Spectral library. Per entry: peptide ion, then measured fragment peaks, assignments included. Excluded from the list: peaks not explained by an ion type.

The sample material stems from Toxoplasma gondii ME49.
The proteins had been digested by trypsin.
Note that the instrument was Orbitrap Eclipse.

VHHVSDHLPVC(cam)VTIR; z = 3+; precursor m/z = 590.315
110.071 (Intensität 16) immonium H
169.133 (Intensität 6) int. PV-CO
175.119 (Intensität 7) y1
197.128 (Intensität 5) int. PV
209.139 (Intensität 10) a2
215.138 (Intensität 4) int. TI
237.134 (Intensität 28) b2
357.159 (Intensität 10) int. PVC(cam)
374.193 (Intensität 7) b3
406.694 (Intensität 28) b7^2
422.739 (Intensität 28) y7^2
439.194 (Intensität 9) int. HVSD
463.236 (Intensität 10) b8^2
488.319 (Intensität 5) y4
648.352 (Intensität 25) y5
675.322 (Intensität 10) b6
698.373 (Intensität 4) y12^2
747.415 (Intensität 11) y6
766.905 (Intensität 28) y13^2
784.388 (Intensität 8) a7
812.382 (Intensität 21) b7
844.472 (Intensität 100) y7
897.467 (Intensität 5) a8
925.464 (Intensität 8) b8
957.560 (Intensität 7) y8
1296.673 (Intensität 9) y11
Probability: 99%